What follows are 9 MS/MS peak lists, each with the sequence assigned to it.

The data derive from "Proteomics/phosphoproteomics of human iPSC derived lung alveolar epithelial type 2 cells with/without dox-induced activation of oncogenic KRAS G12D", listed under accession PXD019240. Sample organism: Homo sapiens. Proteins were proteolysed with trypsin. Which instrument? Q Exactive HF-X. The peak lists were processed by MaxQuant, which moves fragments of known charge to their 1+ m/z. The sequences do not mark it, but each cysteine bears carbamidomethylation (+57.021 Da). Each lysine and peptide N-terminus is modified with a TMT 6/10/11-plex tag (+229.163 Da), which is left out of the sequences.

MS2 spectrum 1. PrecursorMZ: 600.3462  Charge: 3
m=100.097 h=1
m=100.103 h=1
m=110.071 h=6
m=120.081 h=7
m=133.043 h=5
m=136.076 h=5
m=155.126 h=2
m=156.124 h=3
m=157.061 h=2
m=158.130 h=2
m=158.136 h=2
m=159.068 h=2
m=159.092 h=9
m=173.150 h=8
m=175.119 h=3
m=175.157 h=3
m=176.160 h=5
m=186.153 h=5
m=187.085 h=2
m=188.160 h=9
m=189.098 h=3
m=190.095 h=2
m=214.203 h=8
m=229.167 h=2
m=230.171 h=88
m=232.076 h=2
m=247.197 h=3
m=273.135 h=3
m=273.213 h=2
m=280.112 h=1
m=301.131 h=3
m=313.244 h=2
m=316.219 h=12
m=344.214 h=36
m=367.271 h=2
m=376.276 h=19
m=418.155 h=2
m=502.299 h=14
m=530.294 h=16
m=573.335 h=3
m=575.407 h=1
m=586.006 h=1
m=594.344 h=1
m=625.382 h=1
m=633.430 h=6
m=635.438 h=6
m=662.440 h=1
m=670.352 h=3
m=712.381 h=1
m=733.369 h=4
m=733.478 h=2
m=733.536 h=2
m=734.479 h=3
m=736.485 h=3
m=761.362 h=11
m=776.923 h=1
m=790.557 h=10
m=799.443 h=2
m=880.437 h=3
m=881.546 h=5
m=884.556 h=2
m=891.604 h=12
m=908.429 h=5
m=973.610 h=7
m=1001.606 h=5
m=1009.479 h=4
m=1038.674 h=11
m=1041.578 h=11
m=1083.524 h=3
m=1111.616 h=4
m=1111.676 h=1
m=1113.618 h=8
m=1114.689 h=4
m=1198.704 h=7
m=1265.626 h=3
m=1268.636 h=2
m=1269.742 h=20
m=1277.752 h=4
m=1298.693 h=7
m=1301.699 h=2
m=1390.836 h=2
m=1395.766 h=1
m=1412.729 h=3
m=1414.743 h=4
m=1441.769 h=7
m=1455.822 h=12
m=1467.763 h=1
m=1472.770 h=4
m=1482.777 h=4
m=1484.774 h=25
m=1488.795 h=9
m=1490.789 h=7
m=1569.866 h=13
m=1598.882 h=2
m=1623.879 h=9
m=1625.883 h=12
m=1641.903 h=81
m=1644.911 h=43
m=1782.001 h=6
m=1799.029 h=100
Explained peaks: 376.276 y1 +K; 733.536 y2 +K; 367.271 y2++; 790.557 y3 +G; 891.604 y4 +T; 1038.674 y5 +F; 1198.704 y6 +C; 1269.742 y7 +A; 1455.822 y8 +W; 344.214 b1 +N; 530.294 b2 +W; 761.362 b4 +AC; 908.429 b5 +F; 1009.479 b6 +T; 712.381 b8++ +GK; 316.219 a1; 502.299 a2; 573.335 a3; 733.369 a4; 880.437 a5; 594.344 precursor-H2O+++; 1799.029 precursor; 418.155 internal WAC; 120.081 immonium F; 133.043 immonium C(cam); 159.092 immonium W; 230.171 tag ion
Leading candidate: NWACFTGKK (0.99)
Error: -0.0 ppm; Bonds covered: 8 of 8; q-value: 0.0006; Species: Homo sapiens; Order taken from the database: none

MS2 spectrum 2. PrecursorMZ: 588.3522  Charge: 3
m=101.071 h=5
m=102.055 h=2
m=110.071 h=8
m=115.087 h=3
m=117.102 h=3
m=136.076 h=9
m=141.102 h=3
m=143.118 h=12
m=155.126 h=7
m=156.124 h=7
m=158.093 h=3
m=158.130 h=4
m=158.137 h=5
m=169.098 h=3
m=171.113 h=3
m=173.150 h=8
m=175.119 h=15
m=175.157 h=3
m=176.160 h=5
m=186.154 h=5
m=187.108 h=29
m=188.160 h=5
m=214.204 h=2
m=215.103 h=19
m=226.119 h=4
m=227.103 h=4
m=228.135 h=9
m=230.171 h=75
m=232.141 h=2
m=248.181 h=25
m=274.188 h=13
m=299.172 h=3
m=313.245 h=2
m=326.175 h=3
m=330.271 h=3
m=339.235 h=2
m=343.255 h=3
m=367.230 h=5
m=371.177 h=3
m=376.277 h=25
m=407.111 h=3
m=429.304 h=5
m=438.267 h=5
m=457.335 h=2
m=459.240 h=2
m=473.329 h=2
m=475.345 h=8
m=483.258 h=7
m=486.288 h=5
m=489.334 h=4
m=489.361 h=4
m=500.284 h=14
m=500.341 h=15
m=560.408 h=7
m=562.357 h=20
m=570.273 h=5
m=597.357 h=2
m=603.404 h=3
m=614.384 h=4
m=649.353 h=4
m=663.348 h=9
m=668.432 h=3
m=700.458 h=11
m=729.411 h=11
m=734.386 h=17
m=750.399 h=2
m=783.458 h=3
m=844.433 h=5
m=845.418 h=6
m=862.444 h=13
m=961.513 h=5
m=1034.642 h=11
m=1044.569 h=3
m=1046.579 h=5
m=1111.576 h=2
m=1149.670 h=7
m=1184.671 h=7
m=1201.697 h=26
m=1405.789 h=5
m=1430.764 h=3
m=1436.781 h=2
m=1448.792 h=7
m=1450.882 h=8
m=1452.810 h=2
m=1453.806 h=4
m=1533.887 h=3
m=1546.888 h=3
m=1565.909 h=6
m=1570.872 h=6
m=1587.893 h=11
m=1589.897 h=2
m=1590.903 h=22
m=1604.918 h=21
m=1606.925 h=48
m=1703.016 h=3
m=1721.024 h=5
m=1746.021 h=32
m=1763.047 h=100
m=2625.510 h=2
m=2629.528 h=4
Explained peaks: 376.277 y1 +K; 562.357 y2 +W; 1034.642 y4 +KD; 1149.670 y5 +D; 343.255 b1 +I; 614.384 b3 +RD; 729.411 b4 +D; 1201.697 b6 +KD; 597.357 b3-NH3; 1184.671 b6-NH3; 1763.047 precursor; 230.171 tag ion
Leading candidate: IRDDKDWK (0.90)
Error: +0.1 ppm; Bonds covered: 5 of 7; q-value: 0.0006; Species: Homo sapiens; Order taken from the database: R2-D3, K5-D6

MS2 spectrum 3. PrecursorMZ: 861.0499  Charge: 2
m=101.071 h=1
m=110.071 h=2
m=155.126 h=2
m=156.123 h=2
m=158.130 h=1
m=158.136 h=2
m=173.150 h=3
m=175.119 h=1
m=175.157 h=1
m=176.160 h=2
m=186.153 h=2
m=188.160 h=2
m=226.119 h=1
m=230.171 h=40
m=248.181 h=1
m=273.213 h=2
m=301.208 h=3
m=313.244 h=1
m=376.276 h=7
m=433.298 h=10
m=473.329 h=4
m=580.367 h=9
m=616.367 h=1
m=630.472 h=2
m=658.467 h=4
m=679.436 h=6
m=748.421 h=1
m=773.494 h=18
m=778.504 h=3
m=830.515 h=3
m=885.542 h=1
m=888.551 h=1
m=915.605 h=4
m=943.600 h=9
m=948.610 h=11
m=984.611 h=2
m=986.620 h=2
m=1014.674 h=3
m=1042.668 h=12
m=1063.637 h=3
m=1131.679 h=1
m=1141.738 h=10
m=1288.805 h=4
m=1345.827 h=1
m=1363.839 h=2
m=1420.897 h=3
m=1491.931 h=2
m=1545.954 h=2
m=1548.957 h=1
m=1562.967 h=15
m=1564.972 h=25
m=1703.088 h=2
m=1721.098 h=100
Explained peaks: 376.276 y1 +K; 433.298 y2 +G; 580.367 y3 +F; 679.436 y4 +V; 778.504 y5 +V; 948.610 y7 +GL; 1063.637 y8 +D; 1420.897 y9 +K; 301.208 b1 +A; 658.467 b2 +K; 773.494 b3 +D; 830.515 b4 +G; 943.600 b5 +L; 1042.668 b6 +V; 1141.738 b7 +V; 1288.805 b8 +F; 1345.827 b9 +G; 273.213 a1; 630.472 a2; 915.605 a5; 1014.674 a6; 1721.098 precursor; 230.171 tag ion
Leading candidate: AKDGLVVFGK (0.99)
Error: -0.2 ppm; Bonds covered: 9 of 9; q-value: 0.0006; Species: Homo sapiens; Order taken from the database: none

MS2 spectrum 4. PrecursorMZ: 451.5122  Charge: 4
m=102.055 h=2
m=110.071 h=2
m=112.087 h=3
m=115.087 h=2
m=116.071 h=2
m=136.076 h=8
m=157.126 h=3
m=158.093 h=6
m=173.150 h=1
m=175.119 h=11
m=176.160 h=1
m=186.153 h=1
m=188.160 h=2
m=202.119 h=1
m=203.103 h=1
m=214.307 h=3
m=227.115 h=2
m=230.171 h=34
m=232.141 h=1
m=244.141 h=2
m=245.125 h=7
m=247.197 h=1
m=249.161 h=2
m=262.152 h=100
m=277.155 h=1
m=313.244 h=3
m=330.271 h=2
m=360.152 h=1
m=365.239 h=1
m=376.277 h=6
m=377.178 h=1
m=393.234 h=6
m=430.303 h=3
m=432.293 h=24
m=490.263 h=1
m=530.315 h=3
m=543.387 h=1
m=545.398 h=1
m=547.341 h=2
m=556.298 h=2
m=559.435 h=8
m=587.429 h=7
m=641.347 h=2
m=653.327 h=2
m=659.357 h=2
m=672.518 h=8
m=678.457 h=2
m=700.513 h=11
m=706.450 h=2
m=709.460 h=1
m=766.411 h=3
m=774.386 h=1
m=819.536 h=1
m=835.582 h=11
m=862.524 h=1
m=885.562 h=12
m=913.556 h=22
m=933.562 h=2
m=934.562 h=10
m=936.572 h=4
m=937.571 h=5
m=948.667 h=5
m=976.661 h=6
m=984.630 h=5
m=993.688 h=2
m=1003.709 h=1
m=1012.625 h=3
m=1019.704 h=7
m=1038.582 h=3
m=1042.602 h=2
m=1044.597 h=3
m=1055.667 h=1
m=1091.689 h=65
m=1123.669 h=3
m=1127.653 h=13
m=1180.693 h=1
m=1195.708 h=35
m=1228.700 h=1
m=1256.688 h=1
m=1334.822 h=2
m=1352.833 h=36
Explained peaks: 376.277 y1 +K; 547.341 y3 +NG; 393.234 b1 +Y; 556.298 b2 +Y; 913.556 b3 +K; 1012.625 b4 +V; 1127.653 b5 +D; 1256.688 b6 +E; 530.315 y3-NH3; 659.357 y4-NH3; 774.386 y5-NH3; 365.239 a1; 885.562 a3; 984.630 a4; 1228.700 a6; 102.055 immonium E; 136.076 immonium Y; 230.171 tag ion
Leading candidate: YYKVDENGK (0.90)
Error: +0.8 ppm; Bonds covered: 7 of 8; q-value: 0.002; Species: Homo sapiens; Order taken from the database: N7-G8

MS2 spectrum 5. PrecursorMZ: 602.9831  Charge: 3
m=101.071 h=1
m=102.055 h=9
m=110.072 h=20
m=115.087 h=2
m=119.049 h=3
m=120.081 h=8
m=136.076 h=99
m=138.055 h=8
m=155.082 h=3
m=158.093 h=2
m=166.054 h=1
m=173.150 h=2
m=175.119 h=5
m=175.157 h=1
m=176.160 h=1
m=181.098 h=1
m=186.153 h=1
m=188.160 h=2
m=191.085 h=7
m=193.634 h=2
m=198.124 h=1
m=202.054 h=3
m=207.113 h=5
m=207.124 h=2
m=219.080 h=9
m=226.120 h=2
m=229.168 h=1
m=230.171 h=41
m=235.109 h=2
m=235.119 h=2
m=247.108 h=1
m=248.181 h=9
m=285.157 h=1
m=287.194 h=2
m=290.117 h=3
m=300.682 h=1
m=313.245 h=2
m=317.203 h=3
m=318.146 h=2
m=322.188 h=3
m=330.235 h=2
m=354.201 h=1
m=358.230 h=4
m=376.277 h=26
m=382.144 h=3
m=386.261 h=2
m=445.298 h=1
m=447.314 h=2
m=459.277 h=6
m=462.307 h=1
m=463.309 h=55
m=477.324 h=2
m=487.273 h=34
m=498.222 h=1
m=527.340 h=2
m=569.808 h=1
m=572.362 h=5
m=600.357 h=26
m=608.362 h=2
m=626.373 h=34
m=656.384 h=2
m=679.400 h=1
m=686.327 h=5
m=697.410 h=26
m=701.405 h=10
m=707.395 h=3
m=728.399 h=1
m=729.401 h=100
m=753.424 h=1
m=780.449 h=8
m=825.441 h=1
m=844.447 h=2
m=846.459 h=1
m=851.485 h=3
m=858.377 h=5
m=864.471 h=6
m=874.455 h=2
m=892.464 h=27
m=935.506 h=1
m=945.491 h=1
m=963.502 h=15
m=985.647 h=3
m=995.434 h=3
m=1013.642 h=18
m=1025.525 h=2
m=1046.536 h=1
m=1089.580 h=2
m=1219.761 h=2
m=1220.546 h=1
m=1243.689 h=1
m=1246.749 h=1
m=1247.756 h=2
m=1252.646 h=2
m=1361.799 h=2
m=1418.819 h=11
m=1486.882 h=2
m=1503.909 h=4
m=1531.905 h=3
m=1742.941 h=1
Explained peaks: 376.277 y1 +K; 463.309 y2 +S; 626.373 y3 +Y; 697.410 y4 +A; 844.447 y5 +M(+15.99); 287.194 b1 +G; 358.230 b2 +A; 487.273 b3 +E; 600.357 b4 +I; 729.401 b5 +E; 892.464 b6 +Y; 963.502 b7 +A; 445.298 y2-H2O; 608.362 y3-H2O; 679.400 y4-H2O; 780.449 y5-CH4SO; 851.485 y6-CH4SO; 874.455 b6-H2O; 945.491 b7-H2O; 1046.536 b8-CH4SO; 330.235 a2; 459.277 a3; 572.362 a4; 701.405 a5; 864.471 a6; 935.506 a7; 191.085 internal AM(+15.99)-CO; 207.113 internal YA-CO; 219.080 internal AM(+15.99); 235.109 internal YA; 290.117 internal AM(+15.99)A; 382.144 internal YAM(+15.99); 102.055 immonium E; 136.076 immonium Y; 230.171 tag ion
Leading candidate: GAEIEYAM(+15.99)AYSK (0.99)
Error: -0.0 ppm; Bonds covered: 11 of 11; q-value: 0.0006; Species: Homo sapiens; Order taken from the database: none

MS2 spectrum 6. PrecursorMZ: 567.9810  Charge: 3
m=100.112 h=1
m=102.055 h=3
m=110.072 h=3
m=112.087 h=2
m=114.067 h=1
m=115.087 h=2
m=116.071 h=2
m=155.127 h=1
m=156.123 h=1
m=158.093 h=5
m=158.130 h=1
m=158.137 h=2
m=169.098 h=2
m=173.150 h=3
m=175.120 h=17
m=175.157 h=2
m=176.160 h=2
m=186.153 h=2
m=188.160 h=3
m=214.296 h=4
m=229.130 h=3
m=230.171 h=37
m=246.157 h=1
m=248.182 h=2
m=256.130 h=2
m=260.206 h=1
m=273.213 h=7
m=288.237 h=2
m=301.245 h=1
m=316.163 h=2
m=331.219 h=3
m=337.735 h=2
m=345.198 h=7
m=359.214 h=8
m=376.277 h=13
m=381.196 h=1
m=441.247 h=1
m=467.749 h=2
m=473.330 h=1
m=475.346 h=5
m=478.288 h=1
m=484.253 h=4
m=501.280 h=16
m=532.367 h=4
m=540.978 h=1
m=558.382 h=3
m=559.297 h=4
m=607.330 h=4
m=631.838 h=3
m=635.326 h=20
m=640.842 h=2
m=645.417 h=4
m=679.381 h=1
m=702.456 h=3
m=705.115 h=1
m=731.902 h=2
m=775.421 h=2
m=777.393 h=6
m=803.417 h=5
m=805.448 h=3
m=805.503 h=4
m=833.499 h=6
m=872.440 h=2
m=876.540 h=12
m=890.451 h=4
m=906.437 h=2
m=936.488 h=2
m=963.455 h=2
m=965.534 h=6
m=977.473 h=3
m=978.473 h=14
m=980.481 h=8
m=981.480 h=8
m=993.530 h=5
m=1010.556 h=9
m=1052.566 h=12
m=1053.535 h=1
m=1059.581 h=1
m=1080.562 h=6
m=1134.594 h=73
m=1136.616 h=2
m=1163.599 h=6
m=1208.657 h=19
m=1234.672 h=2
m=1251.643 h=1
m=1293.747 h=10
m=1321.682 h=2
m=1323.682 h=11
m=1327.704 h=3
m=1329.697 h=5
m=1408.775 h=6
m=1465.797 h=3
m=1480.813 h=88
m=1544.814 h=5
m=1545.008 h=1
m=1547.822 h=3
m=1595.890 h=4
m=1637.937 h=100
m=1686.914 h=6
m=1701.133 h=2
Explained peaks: 376.277 y1 +K; 475.346 y2 +V; 679.381 y7++; 345.198 b1 +D; 702.456 b2 +K; 833.499 b3 +M; 993.530 b4 +C; 1080.562 b5 +S; 558.382 y3-CH4SO; 645.417 y4-CH4SO; 805.448 y5-CH4SO; 936.488 y6-CH4SO; 1293.747 y7-CH4SO; 1163.599 b6-CH4SO; 805.503 a3; 965.534 a4; 1052.566 a5; 230.171 tag ion
Leading candidate: DKMCSM(+15.99)VK (0.90)
Error: -1.2 ppm; Bonds covered: 7 of 7; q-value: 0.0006; Species: Homo sapiens; Order taken from the database: none

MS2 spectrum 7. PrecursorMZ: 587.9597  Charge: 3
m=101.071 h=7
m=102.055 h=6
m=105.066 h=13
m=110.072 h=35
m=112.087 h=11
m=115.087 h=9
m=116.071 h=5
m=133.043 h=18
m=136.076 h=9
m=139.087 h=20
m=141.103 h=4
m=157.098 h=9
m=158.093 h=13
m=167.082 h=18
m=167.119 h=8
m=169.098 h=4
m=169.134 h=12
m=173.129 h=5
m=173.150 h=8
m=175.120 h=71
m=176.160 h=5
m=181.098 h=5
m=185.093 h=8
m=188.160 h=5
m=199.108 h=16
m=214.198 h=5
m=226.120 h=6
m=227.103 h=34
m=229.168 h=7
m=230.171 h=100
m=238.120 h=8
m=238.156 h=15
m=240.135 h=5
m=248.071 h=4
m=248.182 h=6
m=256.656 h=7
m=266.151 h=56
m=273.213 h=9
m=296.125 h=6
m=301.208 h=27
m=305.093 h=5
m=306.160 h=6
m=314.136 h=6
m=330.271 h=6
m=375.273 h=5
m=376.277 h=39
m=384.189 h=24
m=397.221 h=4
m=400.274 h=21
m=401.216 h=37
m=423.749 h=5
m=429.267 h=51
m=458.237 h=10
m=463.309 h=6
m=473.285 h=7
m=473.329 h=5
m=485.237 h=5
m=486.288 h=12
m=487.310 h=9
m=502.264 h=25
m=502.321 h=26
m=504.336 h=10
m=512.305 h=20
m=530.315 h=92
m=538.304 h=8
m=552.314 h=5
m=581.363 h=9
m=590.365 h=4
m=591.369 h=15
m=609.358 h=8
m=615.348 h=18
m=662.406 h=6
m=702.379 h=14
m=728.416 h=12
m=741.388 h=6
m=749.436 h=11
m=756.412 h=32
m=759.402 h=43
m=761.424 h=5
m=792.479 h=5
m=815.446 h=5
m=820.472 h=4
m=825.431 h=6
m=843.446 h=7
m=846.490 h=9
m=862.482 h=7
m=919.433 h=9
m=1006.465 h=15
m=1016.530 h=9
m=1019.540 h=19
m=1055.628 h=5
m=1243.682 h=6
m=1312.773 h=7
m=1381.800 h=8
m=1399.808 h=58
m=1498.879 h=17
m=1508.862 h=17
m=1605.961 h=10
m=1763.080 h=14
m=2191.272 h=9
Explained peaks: 175.120 y1 +R; 401.216 y3 +PE; 502.264 y4 +T; 615.348 y5 +L; 702.379 y6 +S; 759.402 y7 +G; 919.433 y8 +C; 1006.465 y9 +S; 301.208 b1 +A; 429.267 b2 +Q; 530.315 b3 +T; 756.412 b5 +PE; 843.446 b6 +S; 158.093 y1-NH3; 384.189 y3-NH3; 485.237 y4-NH3; 741.388 y7-H2O; 512.305 b3-H2O; 609.358 b4-H2O; 825.431 b6-H2O; 273.213 a1; 502.321 a3; 728.416 a5; 815.446 a6; 296.125 internal PES-H2O; 305.093 internal SCG; 314.136 internal PES; 101.071 immonium Q; 102.055 immonium E; 112.087 immonium R-NH3; 133.043 immonium C(cam); 230.171 tag ion
Leading candidate: AQTPESCGSLTPER (0.99)
Error: +0.4 ppm; Bonds covered: 11 of 13; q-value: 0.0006; Species: Homo sapiens; Order taken from the database: P4-E5, P12-E13

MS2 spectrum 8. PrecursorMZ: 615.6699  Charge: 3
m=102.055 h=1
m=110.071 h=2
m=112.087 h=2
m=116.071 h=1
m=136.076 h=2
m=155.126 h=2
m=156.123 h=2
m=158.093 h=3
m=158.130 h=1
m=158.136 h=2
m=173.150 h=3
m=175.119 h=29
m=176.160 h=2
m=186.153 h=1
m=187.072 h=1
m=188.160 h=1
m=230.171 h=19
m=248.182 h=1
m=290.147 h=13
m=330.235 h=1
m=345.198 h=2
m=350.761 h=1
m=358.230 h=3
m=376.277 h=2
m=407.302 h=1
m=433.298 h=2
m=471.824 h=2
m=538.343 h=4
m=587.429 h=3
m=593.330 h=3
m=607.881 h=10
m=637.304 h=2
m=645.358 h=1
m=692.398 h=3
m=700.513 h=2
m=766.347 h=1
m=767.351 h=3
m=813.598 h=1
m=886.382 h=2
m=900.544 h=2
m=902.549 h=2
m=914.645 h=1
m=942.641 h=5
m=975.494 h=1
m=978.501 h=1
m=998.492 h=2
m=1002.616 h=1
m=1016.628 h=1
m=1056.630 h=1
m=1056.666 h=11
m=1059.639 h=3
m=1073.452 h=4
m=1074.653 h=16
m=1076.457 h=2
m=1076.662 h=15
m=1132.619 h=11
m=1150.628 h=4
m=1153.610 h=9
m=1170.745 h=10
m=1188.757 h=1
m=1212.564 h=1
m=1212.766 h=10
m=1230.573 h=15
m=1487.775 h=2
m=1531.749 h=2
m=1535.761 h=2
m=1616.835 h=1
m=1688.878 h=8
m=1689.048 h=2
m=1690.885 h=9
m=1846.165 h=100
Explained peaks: 376.277 y1 +K; 433.298 y2 +G; 593.330 y3 +C; 692.398 y4 +V; 1487.775 y8; 358.230 b1 +Q; 1153.610 b5; 330.235 a1; 136.076 immonium Y; 230.171 tag ion
Leading candidate: QYKCDVCGK (0.90)
Error: -0.8 ppm; Bonds covered: 5 of 8; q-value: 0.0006; Order taken from the database: Y2-D5

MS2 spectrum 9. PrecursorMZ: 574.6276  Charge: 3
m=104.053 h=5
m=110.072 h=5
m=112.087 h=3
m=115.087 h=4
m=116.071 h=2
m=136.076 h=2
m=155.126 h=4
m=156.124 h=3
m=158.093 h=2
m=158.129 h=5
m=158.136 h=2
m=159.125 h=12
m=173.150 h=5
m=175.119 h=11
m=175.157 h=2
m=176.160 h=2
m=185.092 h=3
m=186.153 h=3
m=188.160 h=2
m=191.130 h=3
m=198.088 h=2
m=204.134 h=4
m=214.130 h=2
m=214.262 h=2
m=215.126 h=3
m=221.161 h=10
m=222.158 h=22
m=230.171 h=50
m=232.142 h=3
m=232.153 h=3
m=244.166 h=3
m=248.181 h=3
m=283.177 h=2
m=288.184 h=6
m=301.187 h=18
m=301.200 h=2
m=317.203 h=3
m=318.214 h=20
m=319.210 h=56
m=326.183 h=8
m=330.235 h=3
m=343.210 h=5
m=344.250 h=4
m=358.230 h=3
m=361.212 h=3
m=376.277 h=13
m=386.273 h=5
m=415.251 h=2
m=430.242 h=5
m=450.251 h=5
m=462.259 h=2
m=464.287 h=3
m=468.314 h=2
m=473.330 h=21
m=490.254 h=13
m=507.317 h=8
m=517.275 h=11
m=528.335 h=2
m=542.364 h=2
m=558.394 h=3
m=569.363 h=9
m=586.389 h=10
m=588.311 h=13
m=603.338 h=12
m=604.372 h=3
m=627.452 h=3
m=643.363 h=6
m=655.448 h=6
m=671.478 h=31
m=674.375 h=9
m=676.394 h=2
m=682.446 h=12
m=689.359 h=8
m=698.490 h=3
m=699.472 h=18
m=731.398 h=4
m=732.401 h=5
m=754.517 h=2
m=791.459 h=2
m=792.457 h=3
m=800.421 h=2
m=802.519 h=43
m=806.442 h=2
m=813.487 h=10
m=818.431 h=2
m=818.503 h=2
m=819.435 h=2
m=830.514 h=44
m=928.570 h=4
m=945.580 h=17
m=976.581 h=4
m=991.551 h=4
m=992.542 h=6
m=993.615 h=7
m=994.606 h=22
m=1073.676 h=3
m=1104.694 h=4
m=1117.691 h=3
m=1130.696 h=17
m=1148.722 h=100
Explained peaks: 175.119 y1 +R; 343.210 y3 +PA; 430.242 y4 +S; 517.275 y5 +S; 588.311 y6 +A; 689.359 y7 +T; 361.212 b1 +M; 490.254 b2 +E; 603.338 b3 +L; 674.375 b4 +A; 731.398 b5 +G; 818.431 b6 +S; 158.093 y1-NH3; 326.183 y3-NH3; 800.421 b6-H2O; 462.259 a2; 104.053 immonium M; 112.087 immonium R-NH3; 230.171 tag ion; 819.435 b6 M+1
Leading candidate: MELAGSNTTASSPAR (0.90)
Error: -0.4 ppm; Bonds covered: 12 of 14; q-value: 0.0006; Species: Homo sapiens; Order taken from the database: N7-T8, P13-A14